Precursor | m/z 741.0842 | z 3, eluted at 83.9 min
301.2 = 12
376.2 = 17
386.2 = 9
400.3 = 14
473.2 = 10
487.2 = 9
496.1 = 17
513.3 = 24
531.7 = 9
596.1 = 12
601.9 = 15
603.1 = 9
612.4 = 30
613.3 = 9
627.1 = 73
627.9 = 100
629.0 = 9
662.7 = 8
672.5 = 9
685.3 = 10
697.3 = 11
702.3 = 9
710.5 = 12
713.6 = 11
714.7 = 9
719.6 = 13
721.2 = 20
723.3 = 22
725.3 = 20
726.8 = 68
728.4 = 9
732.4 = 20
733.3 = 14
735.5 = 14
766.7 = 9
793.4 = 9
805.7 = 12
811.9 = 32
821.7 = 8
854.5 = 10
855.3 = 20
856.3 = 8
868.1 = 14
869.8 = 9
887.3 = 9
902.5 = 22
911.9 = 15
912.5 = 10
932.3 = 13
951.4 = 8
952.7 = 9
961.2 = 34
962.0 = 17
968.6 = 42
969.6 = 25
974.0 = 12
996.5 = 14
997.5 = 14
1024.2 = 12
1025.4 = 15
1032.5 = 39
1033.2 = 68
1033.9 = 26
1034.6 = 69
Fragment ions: nothing assigned
Best match: unidentified

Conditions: Sample: Homo sapiens. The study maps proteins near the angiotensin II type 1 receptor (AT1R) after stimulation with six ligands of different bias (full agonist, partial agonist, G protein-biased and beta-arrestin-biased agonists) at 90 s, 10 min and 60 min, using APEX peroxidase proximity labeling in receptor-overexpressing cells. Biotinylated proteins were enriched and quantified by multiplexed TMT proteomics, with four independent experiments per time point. The sample: material: cells (streptavidin-enriched proximity-labeled proteins); genotype: doxycycline-inducible AT1R-APEX overexpression; extract: biotin-streptavidin enrichment; method: TMT multiplexed labeling, Orbitrap. Proteolytic enzyme: trypsin. MS2 fragmentation method: CID. Expect fragment mass errors of up to 0.5 m/z.